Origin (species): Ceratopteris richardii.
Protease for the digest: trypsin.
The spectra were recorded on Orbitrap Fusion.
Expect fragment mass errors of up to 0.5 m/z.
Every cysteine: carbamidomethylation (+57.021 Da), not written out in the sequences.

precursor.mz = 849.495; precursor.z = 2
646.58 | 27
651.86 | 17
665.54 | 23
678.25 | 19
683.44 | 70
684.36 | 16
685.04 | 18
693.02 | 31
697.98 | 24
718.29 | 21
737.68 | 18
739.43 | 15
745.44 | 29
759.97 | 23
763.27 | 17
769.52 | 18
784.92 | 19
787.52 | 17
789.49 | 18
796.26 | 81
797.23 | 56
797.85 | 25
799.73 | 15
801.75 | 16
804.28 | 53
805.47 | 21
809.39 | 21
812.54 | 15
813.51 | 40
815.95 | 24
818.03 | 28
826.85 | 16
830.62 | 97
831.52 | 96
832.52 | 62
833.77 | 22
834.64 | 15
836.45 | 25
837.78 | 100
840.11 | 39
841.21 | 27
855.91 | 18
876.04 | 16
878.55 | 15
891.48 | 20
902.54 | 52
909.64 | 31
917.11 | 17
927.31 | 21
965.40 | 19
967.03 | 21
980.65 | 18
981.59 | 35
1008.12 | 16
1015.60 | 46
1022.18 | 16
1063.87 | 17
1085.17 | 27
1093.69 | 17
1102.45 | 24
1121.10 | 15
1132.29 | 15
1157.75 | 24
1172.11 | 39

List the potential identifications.
  AELQYLAILPTLQPK [99%]

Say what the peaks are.
683.44 [y(6)], 684.36 [y(6) iso1], 693.02 [y(12) 2+], 789.49 [b(7)], 902.54 [b(8)], 909.64 [y(8)], 980.65 [y(9)], 1015.60 [b(9)], 1093.69 [y(10)]

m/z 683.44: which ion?
m/z 683.44 represents y(6), namely the last 6 residues (PTLQPK), charge 1+.

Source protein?
NAD(P)H-quinone oxidoreductase subunit N, chloroplastic (KP509_39G019700, A0A8T2PYZ2), residues 197 to 211.

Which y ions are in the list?
y6, y8, y9, y10 and y12.